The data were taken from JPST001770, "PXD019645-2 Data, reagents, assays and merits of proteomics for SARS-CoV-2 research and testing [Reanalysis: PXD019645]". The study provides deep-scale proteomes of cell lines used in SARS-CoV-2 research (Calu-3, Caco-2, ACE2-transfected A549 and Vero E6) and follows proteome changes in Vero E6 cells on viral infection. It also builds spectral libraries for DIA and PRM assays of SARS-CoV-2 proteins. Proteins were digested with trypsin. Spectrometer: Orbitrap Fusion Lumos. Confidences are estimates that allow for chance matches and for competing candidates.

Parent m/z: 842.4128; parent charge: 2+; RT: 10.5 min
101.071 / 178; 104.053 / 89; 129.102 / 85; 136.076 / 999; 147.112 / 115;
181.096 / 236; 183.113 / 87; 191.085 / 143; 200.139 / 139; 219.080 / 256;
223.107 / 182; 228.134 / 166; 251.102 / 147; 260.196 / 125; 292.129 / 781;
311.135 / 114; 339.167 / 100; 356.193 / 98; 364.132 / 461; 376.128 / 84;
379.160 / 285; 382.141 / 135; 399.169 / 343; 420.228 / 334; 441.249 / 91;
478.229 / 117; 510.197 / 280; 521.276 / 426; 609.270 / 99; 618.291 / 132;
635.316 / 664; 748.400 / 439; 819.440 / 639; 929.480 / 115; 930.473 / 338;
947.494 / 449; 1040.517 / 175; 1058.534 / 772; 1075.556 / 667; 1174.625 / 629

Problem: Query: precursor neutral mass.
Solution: 1682.811 Da; that is (m/z − 1.00728) times 2.

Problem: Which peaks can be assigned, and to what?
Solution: 147.112 [y1]; 260.196 [y2]; 420.228 [y3]; 521.276 [y4]; 635.316 [y5]; 748.400 [y6]; 819.440 [y7]; 947.494 [y8]; 1075.556 [y9]; 1174.625 [y10]; 219.080 [b2]; 382.141 [b3]; 510.197 [b4]; 609.270 [b5]; 129.102 [y1-H2O]; 618.291 [y5-NH3]; 929.480 [y8-H2O]; 930.473 [y8-NH3]; 1058.534 [y9-NH3]; 364.132 [b3-H2O]; 191.085 [a2]; 200.139 [internal QV-CO]; 223.107 [internal SY-CO]; 228.134 [internal QV]; 251.102 [internal SY]; 292.129 [internal YQ]; 356.193 [internal QVQ]; 376.128 [internal NTC(cam)]; 379.160 [internal SYQ]; 478.229 [internal SYQV]; 101.071 [imm Q]; 104.053 [imm M]; 136.076 [imm Y]

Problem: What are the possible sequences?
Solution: MSYQVQQAINTC(cam)LK
Chance of being right: 99%
Other possibilities: none in contention

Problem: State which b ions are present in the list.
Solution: b2, b3, b4 and b5.